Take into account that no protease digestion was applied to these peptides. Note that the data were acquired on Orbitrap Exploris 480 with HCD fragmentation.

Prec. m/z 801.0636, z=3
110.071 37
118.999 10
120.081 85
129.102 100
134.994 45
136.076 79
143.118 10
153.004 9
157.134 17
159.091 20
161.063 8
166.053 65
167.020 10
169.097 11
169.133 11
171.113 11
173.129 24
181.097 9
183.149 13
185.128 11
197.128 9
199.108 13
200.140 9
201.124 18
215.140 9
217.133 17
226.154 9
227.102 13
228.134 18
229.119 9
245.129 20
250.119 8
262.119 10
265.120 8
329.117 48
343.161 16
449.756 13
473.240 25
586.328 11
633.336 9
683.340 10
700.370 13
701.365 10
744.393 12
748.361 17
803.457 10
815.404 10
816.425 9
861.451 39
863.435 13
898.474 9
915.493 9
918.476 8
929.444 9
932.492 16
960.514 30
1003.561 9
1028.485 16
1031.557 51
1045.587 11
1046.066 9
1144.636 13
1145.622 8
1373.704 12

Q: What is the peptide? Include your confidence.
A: FNSGKVDIVAINDPFIDLNYM(ox) (firm, 99%)

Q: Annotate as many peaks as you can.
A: [(166.05, "y(1)"), (329.12, "y(2)"), (1028.49, "y(8)"), (262.12, "b(2)"), (633.34, "b(6)"), (748.36, "b(7)"), (861.45, "b(8)"), (960.51, "b(9)"), (1031.56, "b(10)"), (1144.64, "b(11)"), (1373.70, "b(13)"), (265.12, "y(2)-CH4SO"), (1003.56, "a(10)"), (343.16, "int. IND"), (473.24, "int. DPFI"), (586.33, "int. PFIDL"), (700.37, "int. PFIDLN"), (120.08, "imm. F"), (136.08, "imm. Y")]